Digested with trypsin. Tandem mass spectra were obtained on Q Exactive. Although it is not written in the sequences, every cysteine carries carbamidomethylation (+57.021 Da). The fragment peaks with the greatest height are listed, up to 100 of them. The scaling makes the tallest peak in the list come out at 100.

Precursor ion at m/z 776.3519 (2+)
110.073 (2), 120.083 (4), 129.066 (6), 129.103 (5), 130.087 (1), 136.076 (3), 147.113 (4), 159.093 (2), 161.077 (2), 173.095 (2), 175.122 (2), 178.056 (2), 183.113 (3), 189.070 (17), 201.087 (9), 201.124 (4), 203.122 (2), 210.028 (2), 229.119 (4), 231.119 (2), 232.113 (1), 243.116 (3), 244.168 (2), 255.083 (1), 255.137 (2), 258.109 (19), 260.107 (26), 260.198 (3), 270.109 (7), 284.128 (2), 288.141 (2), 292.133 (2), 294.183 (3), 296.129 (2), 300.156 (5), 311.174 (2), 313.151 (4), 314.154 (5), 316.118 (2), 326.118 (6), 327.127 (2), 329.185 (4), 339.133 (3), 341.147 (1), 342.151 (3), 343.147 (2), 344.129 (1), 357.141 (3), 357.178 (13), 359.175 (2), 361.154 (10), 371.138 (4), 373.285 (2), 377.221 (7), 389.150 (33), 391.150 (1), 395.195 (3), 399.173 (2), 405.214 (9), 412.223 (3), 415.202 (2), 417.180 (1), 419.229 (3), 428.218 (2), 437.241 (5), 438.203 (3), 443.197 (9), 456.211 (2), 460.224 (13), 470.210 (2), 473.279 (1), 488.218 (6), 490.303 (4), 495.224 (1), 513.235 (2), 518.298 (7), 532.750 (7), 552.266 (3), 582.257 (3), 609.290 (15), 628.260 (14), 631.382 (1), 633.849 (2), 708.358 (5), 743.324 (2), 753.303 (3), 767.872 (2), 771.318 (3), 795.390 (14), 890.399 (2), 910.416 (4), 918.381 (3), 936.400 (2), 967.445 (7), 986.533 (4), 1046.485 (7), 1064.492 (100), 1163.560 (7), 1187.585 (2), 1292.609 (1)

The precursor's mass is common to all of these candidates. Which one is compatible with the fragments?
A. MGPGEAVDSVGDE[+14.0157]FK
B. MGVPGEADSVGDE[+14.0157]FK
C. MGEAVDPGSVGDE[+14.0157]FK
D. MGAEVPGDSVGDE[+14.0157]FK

Answer: D (MGAEVPGDSVGDE[+14.0157]FK). Looking at matched b and y ions, we get 10 for A, 10 for B, 13 for C and 17 for D.

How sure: 0.90
Annotation:
147.11,y1
294.18,y2
437.24,y3
552.27,y4
609.29,y5
708.36,y6
795.39,y7
910.42,y8
967.45,y9
1064.49,y10
532.75,y10^2
1163.56,y11
1292.61,y12
189.07,b2
260.11,b3
389.15,b4
488.22,b5
129.10,y1-18
130.09,y1-17
419.23,y3-18
1046.49,y10-18
371.14,b4-18
470.21,b5-18
161.08,a2
232.11,a3
361.15,a4
460.22,a5
129.07,internal GA
201.09,internal AE
201.12,internal EV-28
229.12,internal EV
258.11,internal GAE
270.11,internal PGD
300.16,internal AEV
316.12,internal GDE[+14.0157]
357.14,internal PGDS
357.18,internal GAEV
456.21,internal PGDSV
513.24,internal PGDSVG
120.08,imm F